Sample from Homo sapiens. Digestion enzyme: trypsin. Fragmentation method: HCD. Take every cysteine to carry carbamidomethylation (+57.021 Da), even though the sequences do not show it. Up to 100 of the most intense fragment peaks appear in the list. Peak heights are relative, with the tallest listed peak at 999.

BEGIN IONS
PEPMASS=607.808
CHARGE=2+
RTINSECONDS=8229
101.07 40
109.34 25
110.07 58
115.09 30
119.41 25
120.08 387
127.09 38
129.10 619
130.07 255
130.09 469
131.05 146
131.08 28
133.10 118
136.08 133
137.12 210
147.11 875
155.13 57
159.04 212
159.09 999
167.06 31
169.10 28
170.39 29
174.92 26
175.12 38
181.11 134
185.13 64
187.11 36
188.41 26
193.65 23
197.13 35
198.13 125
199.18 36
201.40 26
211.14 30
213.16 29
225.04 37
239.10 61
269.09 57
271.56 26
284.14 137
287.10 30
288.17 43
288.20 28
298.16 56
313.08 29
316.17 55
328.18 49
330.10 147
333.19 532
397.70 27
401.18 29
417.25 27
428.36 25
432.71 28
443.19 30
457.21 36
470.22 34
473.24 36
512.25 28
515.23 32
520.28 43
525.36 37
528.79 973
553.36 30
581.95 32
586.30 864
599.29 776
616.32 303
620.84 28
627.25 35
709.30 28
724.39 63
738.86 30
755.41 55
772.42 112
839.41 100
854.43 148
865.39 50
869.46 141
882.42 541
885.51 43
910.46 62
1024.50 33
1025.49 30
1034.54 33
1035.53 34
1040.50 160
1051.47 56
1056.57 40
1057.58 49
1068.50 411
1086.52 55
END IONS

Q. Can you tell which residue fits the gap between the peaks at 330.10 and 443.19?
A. Difference 113.09, in line with leucine or isoleucine (L/I) (residue mass 113.08).

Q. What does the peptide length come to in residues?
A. It contains 9 residues.

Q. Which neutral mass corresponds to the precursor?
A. 1213.601 Da [(m/z − 1.00728) × 2].

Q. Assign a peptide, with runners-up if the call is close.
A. [Carbamyl]-DGNLRPWWK (confidence 0.99)

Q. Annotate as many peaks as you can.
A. {"159.09": "immonium W", "528.79": "y8++", "147.11": "y1", "599.29": "b5", "129.10": "y1-H2O", "882.42": "b7", "333.19": "y2", "130.09": "y1-NH3", "1068.50": "b8", "616.32": "y4", "159.04": "b1", "1040.50": "a8", "854.43": "a7", "330.10": "b3", "131.05": "a1", "284.14": "int. PW", "772.42": "y5", "1051.47": "b8-NH3", "316.17": "y2-NH3", "865.39": "b7-NH3", "1057.58": "y8 iso1", "520.28": "y8-NH3++", "885.51": "y6", "1056.57": "y8", "470.22": "int. PWW", "443.19": "b4", "313.08": "b3-NH3", "432.71": "b7-H2O++"}